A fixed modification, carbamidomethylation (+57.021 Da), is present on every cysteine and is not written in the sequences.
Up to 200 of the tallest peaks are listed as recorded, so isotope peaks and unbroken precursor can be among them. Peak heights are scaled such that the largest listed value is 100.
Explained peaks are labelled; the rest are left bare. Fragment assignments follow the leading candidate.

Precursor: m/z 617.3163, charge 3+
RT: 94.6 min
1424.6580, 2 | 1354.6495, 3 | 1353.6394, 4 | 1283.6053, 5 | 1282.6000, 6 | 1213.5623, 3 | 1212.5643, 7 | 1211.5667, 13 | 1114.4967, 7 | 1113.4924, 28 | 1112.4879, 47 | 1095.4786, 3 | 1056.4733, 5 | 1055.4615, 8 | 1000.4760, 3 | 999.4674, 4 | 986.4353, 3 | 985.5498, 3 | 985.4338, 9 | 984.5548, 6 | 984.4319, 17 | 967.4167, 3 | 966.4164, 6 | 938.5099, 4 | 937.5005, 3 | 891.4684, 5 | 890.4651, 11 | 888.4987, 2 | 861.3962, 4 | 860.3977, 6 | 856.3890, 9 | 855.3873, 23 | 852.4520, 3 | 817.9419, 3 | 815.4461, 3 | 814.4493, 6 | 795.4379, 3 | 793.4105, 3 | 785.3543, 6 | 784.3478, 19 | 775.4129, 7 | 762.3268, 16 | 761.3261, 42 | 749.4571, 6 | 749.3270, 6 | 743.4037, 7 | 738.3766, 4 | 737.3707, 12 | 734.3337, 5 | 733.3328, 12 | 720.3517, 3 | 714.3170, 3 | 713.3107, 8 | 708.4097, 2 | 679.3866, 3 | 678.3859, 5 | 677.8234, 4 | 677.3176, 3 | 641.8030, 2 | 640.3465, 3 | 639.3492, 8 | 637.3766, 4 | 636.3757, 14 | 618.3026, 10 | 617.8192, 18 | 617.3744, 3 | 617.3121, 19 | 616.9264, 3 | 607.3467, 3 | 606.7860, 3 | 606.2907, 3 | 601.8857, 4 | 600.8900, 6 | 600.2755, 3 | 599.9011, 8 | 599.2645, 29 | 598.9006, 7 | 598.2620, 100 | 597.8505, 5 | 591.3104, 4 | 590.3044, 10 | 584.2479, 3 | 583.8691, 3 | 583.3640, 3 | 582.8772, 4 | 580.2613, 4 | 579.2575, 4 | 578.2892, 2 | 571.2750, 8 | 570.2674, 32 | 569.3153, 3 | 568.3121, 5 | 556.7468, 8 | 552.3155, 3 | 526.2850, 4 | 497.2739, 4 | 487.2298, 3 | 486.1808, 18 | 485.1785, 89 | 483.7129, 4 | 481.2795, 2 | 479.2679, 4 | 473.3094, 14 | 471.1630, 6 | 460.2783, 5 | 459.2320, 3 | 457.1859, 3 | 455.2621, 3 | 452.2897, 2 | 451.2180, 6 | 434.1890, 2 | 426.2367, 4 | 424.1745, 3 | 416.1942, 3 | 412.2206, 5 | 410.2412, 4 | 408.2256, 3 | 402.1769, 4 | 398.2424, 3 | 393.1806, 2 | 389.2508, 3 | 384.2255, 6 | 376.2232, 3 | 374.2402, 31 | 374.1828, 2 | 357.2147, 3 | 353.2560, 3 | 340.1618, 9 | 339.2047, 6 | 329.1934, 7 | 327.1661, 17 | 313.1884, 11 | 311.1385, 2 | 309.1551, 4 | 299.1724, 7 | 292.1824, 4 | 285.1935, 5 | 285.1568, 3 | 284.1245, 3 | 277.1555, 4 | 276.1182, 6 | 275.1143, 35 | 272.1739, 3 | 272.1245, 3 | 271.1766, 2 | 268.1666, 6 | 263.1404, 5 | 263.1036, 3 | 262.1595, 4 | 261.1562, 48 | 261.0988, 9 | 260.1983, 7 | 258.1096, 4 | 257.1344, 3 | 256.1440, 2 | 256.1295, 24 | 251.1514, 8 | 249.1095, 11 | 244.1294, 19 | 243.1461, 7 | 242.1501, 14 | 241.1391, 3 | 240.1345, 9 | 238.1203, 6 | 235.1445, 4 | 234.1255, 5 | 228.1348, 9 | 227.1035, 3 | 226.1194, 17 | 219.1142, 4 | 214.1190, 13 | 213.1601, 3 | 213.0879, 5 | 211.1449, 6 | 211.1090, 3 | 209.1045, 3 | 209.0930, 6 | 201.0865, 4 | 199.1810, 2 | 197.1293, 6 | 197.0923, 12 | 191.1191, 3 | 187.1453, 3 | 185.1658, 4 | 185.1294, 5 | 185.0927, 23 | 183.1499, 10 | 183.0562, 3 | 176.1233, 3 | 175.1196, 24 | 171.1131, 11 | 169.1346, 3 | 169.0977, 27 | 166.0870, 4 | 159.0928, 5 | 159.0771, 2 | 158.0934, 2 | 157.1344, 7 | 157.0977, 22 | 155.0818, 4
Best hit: unidentified
Measured neutral mass: 1848.927 Da

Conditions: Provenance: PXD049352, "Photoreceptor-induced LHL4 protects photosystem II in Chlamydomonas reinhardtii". The sample analysed here came from Chlamydomonas reinhardtii. Digestion was done with trypsin. Acquired on Orbitrap Exploris 480.